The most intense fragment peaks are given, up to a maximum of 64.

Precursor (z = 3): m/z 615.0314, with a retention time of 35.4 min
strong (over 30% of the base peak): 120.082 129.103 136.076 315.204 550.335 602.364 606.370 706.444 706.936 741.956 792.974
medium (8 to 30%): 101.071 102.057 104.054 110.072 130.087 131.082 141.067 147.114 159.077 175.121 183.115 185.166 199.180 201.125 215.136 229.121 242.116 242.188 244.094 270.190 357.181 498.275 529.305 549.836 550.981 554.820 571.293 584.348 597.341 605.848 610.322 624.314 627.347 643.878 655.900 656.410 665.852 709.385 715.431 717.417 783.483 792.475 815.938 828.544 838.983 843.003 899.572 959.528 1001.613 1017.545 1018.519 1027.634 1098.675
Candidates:
* GTTTATVLAQAIIREGLK 99%
Mods: none; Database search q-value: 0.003; Taxon: Acididesulfobacillus acetoxydans; Precursor neutral mass: 1842.072 Da; Specificity: one end was not made by the enzyme
Ions assigned:
101.07 immonium Q
102.06 immonium E
129.10 y1-H2O
130.09 y1-NH3
131.08 a2
141.07 b2-H2O
147.11 y1
159.08 b2
242.12 b3-H2O
242.19 y2-H2O
549.84 y10²⁺
584.35 y5-H2O
602.36 y5
606.37 y11²⁺
655.90 y12²⁺
706.44 y13²⁺
741.96 y14²⁺
783.48 y15-H2O²⁺
792.48 y15²⁺
792.97 y15²⁺ 13C
828.54 y7
843.00 y16²⁺
899.57 y8
1027.63 y9
1098.68 y10

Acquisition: The sample derives from Acididesulfobacillus acetoxydans. Experimental condition: strain: DSM 29876; material: cells; medium: anoxic basal medium with glycerol and yeast extract; time: mid-exponential phase; treatment: sulfate as electron acceptor (20 mM sulfate). Digest: trypsin. Measured on Orbitrap Exploris 480 (HCD).